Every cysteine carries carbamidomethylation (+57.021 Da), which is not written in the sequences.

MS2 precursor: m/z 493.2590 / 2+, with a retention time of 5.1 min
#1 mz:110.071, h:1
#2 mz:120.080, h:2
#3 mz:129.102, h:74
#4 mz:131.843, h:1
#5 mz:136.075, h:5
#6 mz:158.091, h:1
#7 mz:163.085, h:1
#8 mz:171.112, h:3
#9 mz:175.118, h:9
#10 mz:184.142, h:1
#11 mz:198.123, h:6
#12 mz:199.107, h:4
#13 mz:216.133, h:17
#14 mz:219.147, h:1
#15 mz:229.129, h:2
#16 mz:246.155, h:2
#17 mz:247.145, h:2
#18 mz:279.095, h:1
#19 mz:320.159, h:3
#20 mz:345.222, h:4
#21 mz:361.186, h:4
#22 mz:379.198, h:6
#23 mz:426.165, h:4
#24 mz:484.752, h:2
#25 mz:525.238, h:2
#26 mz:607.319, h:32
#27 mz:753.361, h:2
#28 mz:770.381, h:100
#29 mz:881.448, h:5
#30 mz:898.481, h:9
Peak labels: 175.118 -> y1 +R | 246.155 -> y2 +A | 345.222 -> y3 +V | 607.319 -> y5 +DF | 770.381 -> y6 +Y | 898.481 -> y7 +K | 216.133 -> b2 +SK | 379.198 -> b3 +Y | 158.091 -> y1-NH3 | 229.129 -> y2-NH3 | 753.361 -> y6-NH3 | 881.448 -> y7-NH3 | 198.123 -> b2-H2O | 199.107 -> b2-NH3 | 361.186 -> b3-H2O | 171.112 -> int(VA) | 219.147 -> int(FV-CO) | 247.145 -> int(FV) | 279.095 -> int(YD) | 426.165 -> int(YDF) | 120.080 -> imm(F) | 136.075 -> imm(Y)
Proposed peptide: SKYDFVAR (confidence 99%)
Elemental formula: C45H68N12O13
Cleavages seen: 6 of 7
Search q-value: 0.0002
Observed mass: 984.503 Da
Order taken from the database: D4-F5

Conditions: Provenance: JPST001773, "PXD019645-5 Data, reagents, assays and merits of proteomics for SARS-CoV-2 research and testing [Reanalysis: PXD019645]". Protein cleavage by trypsin. Instrument used: Orbitrap Fusion Lumos.